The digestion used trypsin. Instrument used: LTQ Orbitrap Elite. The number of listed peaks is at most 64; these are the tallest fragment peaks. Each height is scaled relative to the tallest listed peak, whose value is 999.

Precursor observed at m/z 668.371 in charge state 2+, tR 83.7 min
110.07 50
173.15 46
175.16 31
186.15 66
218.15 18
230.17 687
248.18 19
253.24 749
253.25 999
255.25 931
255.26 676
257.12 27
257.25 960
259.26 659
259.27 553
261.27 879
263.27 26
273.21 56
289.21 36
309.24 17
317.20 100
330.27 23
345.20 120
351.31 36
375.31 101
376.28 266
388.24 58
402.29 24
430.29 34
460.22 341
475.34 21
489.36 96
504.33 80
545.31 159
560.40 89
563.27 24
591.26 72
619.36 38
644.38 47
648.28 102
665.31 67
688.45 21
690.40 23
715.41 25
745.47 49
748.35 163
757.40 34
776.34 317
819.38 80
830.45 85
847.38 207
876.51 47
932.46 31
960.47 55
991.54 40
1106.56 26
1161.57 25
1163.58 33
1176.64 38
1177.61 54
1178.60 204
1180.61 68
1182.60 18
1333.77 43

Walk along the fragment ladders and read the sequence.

Taking the precursor at m/z 668.371 with its charge of 2+, we get a neutral mass of 1334.727 Da.

y-ion series, C-terminus onward, starting at 19.018 (water plus a proton):
y1 376.28: +357.26 = K(+229.16)
y2 489.36: +113.08 = L/I
y3 560.40: +71.04 = A
y4 688.45: +128.05 = Q
y5 745.47: +57.02 = G
y6 876.51: +131.04 = M
y7 991.54: +115.03 = D
Taking the last y ion from MH+ leaves 344.19 = D with the terminal +229.16

We read the b series from the N-terminus, starting from a proton (1.007):
b1 345.20: +344.19 = D with the terminal +229.16
b2 460.22: +115.02 = D
b3 591.26: +131.04 = M
b4 648.28: +57.02 = G
b5 776.34: +128.06 = Q
b6 847.38: +71.04 = A
b7 960.47: +113.09 = L/I
What is left from the last b ion to MH+ less water: 357.25 = K(+229.16)

Record: peptide [TMT6plex]-DDMGQAIK[TMT6plex], matched; mass 1334.727 Da, calculated. Note that the steps do not separate L from I.

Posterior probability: 0.99
Fragment annotation: tag ion 230.17 | a1+ 317.20 | b1+ 345.20 | y1+ 376.28 | b2+ 460.22 | y2+ 489.36 | y3+ 560.40 | a3+ 563.27 | b3+ 591.26 | b4+ 648.28 | y4+ 688.45 | y5+ 745.47 | a5+ 748.35 | b5+ 776.34 | a6+ 819.38 | b6+ 847.38 | y6+ 876.51 | a7+ 932.46 | b7+ 960.47 | y7+ 991.54
Another precursor seems to contribute: [TMT6plex]-SIDVADQK[TMT6plex] (2+, m/z 667.39): b2+ 430.29 | y2+ 504.33 | b3+ 545.31 | y3+ 619.36 | b4+ 644.38 | y4+ 690.40 | b5+ 715.41 | b6+ 830.45